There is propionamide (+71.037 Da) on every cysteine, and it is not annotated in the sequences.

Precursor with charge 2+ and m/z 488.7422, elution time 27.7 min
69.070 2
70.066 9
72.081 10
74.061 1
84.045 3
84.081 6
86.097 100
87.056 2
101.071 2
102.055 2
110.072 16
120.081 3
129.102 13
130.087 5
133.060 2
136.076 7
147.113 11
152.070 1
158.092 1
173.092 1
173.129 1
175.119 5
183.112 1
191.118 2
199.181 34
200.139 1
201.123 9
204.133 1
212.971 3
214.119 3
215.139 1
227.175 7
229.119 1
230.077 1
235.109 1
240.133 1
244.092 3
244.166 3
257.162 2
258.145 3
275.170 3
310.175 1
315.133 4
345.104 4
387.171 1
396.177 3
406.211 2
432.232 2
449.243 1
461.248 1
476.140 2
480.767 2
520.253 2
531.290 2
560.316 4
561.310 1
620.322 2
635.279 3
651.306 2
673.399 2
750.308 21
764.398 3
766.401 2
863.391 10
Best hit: ILDDNMQK (prob. 0.99)
Chemical formula: C40H69N11O15S; Calculated mass: 975.4695 Da; Share of listed intensity explained: 68%; Backbone bonds with an ion: 7 of 7; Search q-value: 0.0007; Protein: Acyl-CoA synthetase short-chain family member 3, mitochondrial (ACSS3, A7MB45); Protein positions: 485-492; Species: Bos taurus; Observed mass: 975.470 Da; Peptide ends: one end was not made by the enzyme; Order not fixed by the main ion series: none
Fragment annotation:
69.070 2 ?
70.066 9 ?
72.081 10 ?
74.061 1 ?
84.045 3 imm. Q-NH3
84.081 6 imm. K-NH3
86.097 100 imm. L/I
87.056 2 imm. N
101.071 2 imm. Q
102.055 2 ?
110.072 16 ?
120.081 3 ?
129.102 13 y1-H2O
130.087 5 y1-NH3
133.060 2 ?
136.076 7 ?
147.113 11 y1
152.070 1 ?
158.092 1 ?
173.092 1 ?
173.129 1 ?
175.119 5 ?
183.112 1 ?
191.118 2 ?
199.181 34 a2
200.139 1 ?
201.123 9 int. LD-CO
204.133 1 ?
212.971 3 ?
214.119 3 ?
215.139 1 ?
227.175 7 b2
229.119 1 int. LD
230.077 1 int. DN
235.109 1 ?
240.133 1 ?
244.092 3 ?
244.166 3 ?
257.162 2 y2-H2O
258.145 3 y2-NH3
275.170 3 y2
310.175 1 ?
315.133 4 ?
345.104 4 int. DDN
387.171 1 ?
396.177 3 ?
406.211 2 y3
432.232 2 ?
449.243 1 ?
461.248 1 ?
476.140 2 int. DDNM
480.767 2 ?
520.253 2 y4
531.290 2 ?
560.316 4 ?
561.310 1 ?
620.322 2 ?
635.279 3 y5
651.306 2 ?
673.399 2 ?
750.308 21 y6
764.398 3 ?
766.401 2 ?
863.391 10 y7

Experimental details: The sample was sourced from Bos taurus. Conditions of this sample: strain: German Holstein; material: kidney cortex and medulla; medium: total mixed ration, 15% crude protein. Protease for the digest: trypsin. The mass spectrometer was Q Exactive HF.